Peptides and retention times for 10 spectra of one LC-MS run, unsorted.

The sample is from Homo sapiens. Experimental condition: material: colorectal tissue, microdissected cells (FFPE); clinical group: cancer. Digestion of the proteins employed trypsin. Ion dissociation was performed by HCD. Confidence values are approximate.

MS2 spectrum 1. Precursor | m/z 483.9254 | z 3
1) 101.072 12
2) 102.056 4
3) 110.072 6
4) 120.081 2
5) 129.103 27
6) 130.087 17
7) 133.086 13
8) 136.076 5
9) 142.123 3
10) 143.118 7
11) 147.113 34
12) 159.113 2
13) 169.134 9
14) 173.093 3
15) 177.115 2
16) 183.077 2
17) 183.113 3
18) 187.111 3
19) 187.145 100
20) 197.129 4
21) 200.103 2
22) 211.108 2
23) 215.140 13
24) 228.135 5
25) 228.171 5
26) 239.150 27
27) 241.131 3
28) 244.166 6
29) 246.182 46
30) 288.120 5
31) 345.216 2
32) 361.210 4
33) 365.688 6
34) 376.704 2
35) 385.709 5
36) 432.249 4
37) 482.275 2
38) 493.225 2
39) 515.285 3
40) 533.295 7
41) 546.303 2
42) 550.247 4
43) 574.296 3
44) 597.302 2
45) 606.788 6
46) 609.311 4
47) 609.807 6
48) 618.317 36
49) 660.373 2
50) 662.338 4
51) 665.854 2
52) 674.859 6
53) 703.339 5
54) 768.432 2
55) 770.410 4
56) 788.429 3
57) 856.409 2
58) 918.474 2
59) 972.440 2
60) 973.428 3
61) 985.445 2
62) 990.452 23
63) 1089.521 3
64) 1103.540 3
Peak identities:
  147.113 y1 +K
  246.182 y2 +V
  361.210 y3 +D
  432.249 y4 +A
  533.295 y5 +T
  662.338 y6 +E
  618.317 y11 2+
  674.859 y12 2+ +L
  215.140 b2 +TL
  660.373 b6
  788.429 b7 +Q
  129.103 y1-H2O
  130.087 y1-NH3
  228.171 y2-H2O
  515.285 y5-H2O
  609.311 y11-H2O 2+
  609.807 y11-NH3 2+
  665.854 y12-H2O 2+
  197.129 b2-H2O
  228.135 b4-NH3 2+
  385.709 b7-H2O 2+
  187.145 a2
  173.093 int TA
  288.120 int TAD
  101.072 Q immonium
  102.056 E immonium
Sequence: TLTRTSQETADVK (0.99)
Eluted at 40.4 min

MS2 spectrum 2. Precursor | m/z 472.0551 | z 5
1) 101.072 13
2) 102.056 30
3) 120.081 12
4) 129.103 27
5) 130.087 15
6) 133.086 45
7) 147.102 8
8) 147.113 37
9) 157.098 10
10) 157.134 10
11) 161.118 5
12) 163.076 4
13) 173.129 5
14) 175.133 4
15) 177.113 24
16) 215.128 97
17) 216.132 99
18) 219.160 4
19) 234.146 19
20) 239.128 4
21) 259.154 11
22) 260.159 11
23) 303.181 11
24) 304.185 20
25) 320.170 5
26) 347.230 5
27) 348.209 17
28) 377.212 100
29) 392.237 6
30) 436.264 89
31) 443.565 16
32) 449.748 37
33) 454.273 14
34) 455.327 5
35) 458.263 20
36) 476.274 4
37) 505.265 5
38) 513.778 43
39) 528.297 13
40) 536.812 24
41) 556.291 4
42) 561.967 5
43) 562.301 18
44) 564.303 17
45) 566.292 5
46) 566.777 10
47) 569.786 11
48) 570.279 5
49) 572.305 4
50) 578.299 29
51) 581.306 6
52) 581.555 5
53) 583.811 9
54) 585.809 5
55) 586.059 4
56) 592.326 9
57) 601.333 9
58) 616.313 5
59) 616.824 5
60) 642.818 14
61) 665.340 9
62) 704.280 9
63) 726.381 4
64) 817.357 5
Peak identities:
  147.113 y1 +K
  234.146 y2 +S
  347.230 y3 +L
  476.274 y4 +E
  536.812 y9 2+
  601.333 y10 2+ +E
  449.748 b7 2+
  513.778 b8 2+ +Q
  578.299 b9 2+ +E
  642.818 b10 2+ +E
  566.292 b13 3+ +QQR
  129.103 y1-H2O
  130.087 y1-NH3
  216.132 y2-H2O
  458.263 y4-H2O
  528.297 y9-NH3 2+
  592.326 y10-H2O 2+
  320.170 b5-NH3 2+
  505.265 b8-NH3 2+
  569.786 b9-NH3 2+
  101.072 a1
  102.056 E immonium
Sequence: QRQSRLEQEEQQRLAELSK (0.99)
Eluted at 202.8 min

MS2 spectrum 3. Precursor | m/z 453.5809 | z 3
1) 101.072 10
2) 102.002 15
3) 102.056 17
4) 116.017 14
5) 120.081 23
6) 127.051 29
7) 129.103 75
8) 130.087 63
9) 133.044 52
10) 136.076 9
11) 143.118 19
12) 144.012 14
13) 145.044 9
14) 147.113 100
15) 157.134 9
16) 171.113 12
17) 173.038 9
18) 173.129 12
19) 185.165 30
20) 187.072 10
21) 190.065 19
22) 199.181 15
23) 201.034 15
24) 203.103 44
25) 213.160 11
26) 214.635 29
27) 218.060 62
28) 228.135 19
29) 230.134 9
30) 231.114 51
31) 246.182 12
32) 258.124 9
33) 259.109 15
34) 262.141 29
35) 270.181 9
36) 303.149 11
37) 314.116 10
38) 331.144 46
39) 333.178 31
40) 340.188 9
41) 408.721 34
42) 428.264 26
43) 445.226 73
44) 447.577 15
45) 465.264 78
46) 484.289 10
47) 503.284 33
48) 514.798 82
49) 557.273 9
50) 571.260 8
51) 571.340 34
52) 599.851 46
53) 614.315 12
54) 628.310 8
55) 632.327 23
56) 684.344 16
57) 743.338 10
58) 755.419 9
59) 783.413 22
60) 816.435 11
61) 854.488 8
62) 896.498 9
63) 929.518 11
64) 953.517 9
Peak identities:
  147.113 y1 +K
  246.182 y2 +V
  816.435 y8
  408.721 y8 2+
  929.518 y9 +I
  465.264 y9 2+
  514.798 y10 2+ +V
  571.340 y11 2+ +L
  599.851 y12 2+ +G
  218.060 b2 +C(+57.02)G
  331.144 b3 +L
  557.273 b11 2+
  129.103 y1-H2O
  130.087 y1-NH3
  133.044 a1
  190.065 a2
  303.149 a3
  447.577 parent-H2O 3+
  143.118 int GL-CO
  171.113 int GL
  185.165 int LV-CO
  187.072 int GE
  213.160 int LV
  270.181 int GLV
  102.056 E immonium
Sequence: C(+57.02)GLVIGRGGENVK (0.99)
Eluted at 64.1 min

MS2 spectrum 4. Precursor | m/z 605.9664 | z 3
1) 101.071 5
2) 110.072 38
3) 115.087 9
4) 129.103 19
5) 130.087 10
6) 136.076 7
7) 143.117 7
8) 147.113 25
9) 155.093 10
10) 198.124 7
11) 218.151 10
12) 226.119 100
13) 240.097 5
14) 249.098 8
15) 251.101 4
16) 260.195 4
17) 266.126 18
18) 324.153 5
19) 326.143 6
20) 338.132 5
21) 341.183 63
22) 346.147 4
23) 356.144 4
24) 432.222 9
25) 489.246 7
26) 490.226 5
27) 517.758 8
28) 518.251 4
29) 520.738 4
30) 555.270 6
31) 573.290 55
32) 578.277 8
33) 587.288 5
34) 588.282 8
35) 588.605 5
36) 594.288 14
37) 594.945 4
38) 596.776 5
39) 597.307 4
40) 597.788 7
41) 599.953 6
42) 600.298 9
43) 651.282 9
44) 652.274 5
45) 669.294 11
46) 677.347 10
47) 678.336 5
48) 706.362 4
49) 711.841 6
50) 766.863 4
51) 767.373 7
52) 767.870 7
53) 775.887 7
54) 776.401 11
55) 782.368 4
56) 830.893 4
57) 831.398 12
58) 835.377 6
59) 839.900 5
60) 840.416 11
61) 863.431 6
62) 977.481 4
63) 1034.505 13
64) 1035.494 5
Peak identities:
  147.113 y1 +K
  578.277 y4 +RC(+57.02)D
  677.347 y5 +V
  776.401 y6 +V
  863.431 y7 +S
  432.222 y7 2+
  977.481 y8 +N
  489.246 y8 2+
  1034.505 y9 +G
  517.758 y9 2+
  711.841 y13 2+
  775.887 y14 2+ +Q
  839.900 y15 2+ +Q
  266.126 b2 +HQ
  669.294 b6
  782.368 b7 +L
  520.738 b10 2+ +GNS
  835.377 b15 2+
  129.103 y1-H2O
  130.087 y1-NH3
  766.863 y14-H2O 2+
  767.373 y14-NH3 2+
  830.893 y15-H2O 2+
  831.398 y15-NH3 2+
  249.098 b2-NH3
  651.282 b6-H2O
  652.274 b6-NH3
  326.143 b6-H2O 2+
  599.953 parent-H2O 3+
  600.298 parent-NH3 3+
  101.071 Q immonium
  110.072 H immonium
  767.870 y14-NH3 2+ iso1
Sequence: HQQSSTLGNSVVRC(+57.02)DK (0.99)
Eluted at 43.6 min

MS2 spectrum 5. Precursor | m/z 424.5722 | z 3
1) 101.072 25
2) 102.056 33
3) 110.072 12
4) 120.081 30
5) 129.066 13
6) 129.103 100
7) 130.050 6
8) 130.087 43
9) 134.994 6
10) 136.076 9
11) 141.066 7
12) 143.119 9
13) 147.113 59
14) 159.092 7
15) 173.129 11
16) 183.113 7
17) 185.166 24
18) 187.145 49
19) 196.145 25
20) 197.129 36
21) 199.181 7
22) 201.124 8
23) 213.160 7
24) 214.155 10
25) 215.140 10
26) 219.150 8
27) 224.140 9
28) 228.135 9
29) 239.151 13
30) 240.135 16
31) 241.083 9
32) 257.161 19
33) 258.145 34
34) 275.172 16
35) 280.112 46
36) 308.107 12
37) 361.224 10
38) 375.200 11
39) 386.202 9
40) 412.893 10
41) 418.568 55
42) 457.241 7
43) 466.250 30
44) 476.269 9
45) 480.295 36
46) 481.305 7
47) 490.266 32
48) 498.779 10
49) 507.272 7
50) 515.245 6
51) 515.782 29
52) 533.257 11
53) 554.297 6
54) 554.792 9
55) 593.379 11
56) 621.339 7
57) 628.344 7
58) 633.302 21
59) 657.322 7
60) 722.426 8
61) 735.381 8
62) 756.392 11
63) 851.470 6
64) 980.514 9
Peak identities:
  147.113 y1 +K
  275.172 y2 +Q
  533.257 y4 +EE
  466.250 y7 2+ +RLE
  515.782 y8 2+ +V
  129.103 y1-H2O
  130.087 y1-NH3
  257.161 y2-H2O
  258.145 y2-NH3
  386.202 y3-H2O
  515.245 y4-H2O
  457.241 y7-H2O 2+
  507.272 y8-NH3 2+
  224.140 b2-H2O
  480.295 b4-NH3
  593.379 b5-NH3
  722.426 b6-NH3
  361.224 b6-H2O 2+
  851.470 b7-NH3
  980.514 b8-NH3
  490.266 b8-H2O 2+
  554.297 b9-H2O 2+
  554.792 b9-NH3 2+
  101.072 a1
  214.155 a2
  418.568 parent-H2O 3+
  185.166 int LV-CO
  213.160 int LV
  102.056 E immonium
Sequence: QLVRLEEEQK (0.99)
Eluted at 60.5 min

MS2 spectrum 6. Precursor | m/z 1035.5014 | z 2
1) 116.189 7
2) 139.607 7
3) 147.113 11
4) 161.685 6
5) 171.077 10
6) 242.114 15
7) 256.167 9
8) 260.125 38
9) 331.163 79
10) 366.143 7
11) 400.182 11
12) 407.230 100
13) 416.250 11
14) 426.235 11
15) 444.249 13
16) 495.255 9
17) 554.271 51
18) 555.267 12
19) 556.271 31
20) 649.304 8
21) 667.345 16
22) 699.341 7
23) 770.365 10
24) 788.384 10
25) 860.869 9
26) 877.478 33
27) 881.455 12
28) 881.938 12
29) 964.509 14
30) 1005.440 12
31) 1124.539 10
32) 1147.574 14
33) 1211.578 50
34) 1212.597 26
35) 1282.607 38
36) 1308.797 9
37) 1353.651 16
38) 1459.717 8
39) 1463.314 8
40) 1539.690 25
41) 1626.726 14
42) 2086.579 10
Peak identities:
  147.113 y1 +K
  407.230 y3 +PY
  554.271 y4 +M(+15.99)
  667.345 y5 +I
  877.478 y7 +PI
  964.509 y8 +S
  1124.539 y9 +C(+57.02)
  1211.578 y10 +S
  1282.607 y11 +A
  1353.651 y12 +A
  1539.690 y14 +GE
  770.365 y14 2+
  1626.726 y15 +S
  260.125 b3 +STA
  331.163 b4 +A
  444.249 b5 +L
  788.384 b9
  1147.574 y10-CH4SO
  171.077 b2-H2O
  242.114 b3-H2O
  426.235 b5-H2O
  699.341 b8-H2O
  416.250 a5
  256.167 int AAL
Sequence: STAALSGEAASC(+57.02)SPIIM(+15.99)PYK (0.99)
Eluted at 122.7 min

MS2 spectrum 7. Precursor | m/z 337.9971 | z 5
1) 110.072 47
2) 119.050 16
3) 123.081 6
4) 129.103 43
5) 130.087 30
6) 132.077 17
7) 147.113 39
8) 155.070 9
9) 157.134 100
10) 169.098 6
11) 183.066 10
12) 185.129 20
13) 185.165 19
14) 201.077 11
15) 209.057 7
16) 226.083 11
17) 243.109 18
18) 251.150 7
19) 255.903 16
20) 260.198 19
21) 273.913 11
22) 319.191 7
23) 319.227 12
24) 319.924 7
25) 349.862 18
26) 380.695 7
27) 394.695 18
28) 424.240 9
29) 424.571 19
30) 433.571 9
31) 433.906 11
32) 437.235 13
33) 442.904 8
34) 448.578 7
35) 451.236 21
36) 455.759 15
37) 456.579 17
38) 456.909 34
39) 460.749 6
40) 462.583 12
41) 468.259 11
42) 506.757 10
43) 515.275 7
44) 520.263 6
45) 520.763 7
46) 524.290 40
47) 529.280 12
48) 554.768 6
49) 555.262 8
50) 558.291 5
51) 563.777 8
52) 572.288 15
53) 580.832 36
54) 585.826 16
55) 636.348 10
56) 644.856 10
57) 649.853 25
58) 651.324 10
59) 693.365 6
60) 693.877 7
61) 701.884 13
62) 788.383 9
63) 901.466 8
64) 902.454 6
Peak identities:
  147.113 y1 +K
  260.198 y2 +I
  455.759 y7 2+
  524.290 y8 2+ +H
  349.862 y8 3+
  644.856 y10 2+ +QL
  701.884 y11 2+ +N
  468.259 y11 3+
  185.129 b2 +AL
  580.832 b10 2+
  129.103 y1-H2O
  130.087 y1-NH3
  693.365 y11-NH3 2+
  636.348 b11-H2O 2+
  157.134 a2
  243.109 int NQ
  251.150 int LH
  110.072 H immonium
Sequence: ALVNQLHERVEHIK (0.99)
Eluted at 210.7 min

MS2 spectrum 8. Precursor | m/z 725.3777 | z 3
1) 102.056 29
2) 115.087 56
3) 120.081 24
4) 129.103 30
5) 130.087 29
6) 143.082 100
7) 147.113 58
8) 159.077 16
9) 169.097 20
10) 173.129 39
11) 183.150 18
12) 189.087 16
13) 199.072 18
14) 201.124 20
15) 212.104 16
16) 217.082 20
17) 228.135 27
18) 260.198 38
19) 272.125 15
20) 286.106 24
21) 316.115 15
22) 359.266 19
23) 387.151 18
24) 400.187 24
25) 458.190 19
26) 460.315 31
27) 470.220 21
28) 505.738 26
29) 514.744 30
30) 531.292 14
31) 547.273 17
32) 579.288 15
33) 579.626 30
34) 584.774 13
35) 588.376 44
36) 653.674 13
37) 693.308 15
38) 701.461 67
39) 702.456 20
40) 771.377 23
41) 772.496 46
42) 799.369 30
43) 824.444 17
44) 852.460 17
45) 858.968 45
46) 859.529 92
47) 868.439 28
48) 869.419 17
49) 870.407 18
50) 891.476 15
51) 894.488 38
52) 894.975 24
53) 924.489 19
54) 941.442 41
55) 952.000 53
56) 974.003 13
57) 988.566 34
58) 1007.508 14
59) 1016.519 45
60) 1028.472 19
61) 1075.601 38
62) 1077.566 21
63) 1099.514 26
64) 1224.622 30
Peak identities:
  147.113 y1 +K
  260.198 y2 +I
  359.266 y3 +V
  460.315 y4 +T
  588.376 y5 +Q
  701.461 y6 +L
  772.496 y7 +A
  859.529 y8 +S
  988.566 y9 +E
  1075.601 y10 +S
  858.968 y17 2+
  894.488 y18 2+ +A
  952.000 y19 2+ +D
  1016.519 y20 2+ +E
  143.082 b2 +AA
  272.125 b3 +E
  387.151 b4 +D
  458.190 b5 +A
  799.369 b8 +ANR
  400.187 b8 2+
  870.407 b9 +A
  941.442 b10 +A
  1028.472 b11 +S
  514.744 b11 2+
  1099.514 b12 +A
  129.103 y1-H2O
  130.087 y1-NH3
  1007.508 y20-H2O 2+
  505.738 b11-H2O 2+
  584.774 b13-H2O 2+
  693.308 b15-NH3 2+
  115.087 a2
  771.377 a8
  159.077 int AS
  173.129 int TV-CO
  189.087 int SE-CO
  199.072 int SE-H2O
  201.124 int TV
  217.082 int SE
  316.115 int AED
  102.056 E immonium
Sequence: AAEDAANRAASASESALQTVIK (0.99)
Eluted at 149.7 min

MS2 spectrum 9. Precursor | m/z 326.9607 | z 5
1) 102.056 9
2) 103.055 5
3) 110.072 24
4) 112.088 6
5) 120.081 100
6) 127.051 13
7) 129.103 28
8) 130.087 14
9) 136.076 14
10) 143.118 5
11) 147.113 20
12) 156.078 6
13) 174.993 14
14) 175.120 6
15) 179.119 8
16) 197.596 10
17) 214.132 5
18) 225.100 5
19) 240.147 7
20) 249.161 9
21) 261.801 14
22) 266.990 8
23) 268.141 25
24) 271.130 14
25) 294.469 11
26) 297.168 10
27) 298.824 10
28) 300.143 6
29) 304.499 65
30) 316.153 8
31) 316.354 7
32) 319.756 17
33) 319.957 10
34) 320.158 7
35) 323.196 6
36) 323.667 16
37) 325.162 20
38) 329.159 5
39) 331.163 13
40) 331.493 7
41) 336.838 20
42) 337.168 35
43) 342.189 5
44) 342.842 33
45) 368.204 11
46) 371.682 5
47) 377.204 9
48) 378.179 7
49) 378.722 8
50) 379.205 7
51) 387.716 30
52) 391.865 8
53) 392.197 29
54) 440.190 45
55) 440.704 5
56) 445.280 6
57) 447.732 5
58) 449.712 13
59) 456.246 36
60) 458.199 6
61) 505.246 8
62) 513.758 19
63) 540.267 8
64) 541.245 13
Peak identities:
  147.113 y1 +K
  323.196 y5 2+
  387.716 y6 2+ +E
  456.246 y7 2+ +H
  304.499 y7 3+
  513.758 y8 2+ +N(+0.98)
  342.842 y8 3+
  391.865 y9 3+ +F
  458.199 b4
  129.103 y1-H2O
  130.087 y1-NH3
  379.205 y6-NH3 2+
  447.732 y7-NH3 2+
  505.246 y8-NH3 2+
  268.141 b2-H2O
  325.162 b3-H2O
  440.190 b4-H2O
  102.056 a1
  214.132 int RG
  329.159 int RGD
  110.072 H immonium
  112.088 R-NH3 immonium
  120.081 F immonium
Sequence: ERGDFN(+0.98)HERGERK (0.99)
Eluted at 24.0 min

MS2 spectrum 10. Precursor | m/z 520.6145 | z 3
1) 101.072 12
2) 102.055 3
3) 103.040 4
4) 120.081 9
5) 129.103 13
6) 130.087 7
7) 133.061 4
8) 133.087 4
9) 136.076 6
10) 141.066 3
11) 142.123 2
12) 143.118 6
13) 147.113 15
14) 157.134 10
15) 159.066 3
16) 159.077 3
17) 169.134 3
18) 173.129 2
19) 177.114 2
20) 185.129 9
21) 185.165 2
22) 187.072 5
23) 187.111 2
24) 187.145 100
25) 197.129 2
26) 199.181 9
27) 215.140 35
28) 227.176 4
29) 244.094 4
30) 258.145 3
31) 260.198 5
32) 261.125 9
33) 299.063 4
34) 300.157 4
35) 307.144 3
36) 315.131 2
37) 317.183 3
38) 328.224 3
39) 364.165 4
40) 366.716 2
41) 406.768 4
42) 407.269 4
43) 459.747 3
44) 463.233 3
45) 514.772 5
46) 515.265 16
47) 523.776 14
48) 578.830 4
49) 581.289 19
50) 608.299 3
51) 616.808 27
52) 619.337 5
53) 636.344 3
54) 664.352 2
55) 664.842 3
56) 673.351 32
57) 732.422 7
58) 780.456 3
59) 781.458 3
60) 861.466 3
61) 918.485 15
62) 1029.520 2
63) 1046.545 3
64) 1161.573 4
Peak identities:
  147.113 y1 +K
  307.144 y2 +C(+57.02)
  364.165 y3 +G
  463.233 y4 +V
  619.337 y5 +R
  732.422 y6 +I
  366.716 y6 2+
  861.466 y7 +E
  918.485 y8 +G
  459.747 y8 2+
  1046.545 y9 +Q
  523.776 y9 2+
  1161.573 y10 +D
  581.289 y10 2+
  616.808 y11 2+ +A
  673.351 y12 2+ +L
  215.140 b2 +TL
  328.224 b3 +L
  129.103 y1-H2O
  130.087 y1-NH3
  1029.520 y9-NH3
  514.772 y9-H2O 2+
  515.265 y9-NH3 2+
  608.299 y11-NH3 2+
  664.842 y12-NH3 2+
  197.129 b2-H2O
  187.145 a2
  157.134 int LA-CO
  159.077 int AD-CO
  185.129 int LA
  187.072 int AD
  199.181 int LL-CO
  227.176 int LL
  244.094 int DQ
  300.157 int LAD
  315.131 int ADQ
  101.072 Q immonium
  102.055 E immonium
Sequence: TLLADQGEIRVGC(+57.02)K (0.99)
Eluted at 95.7 min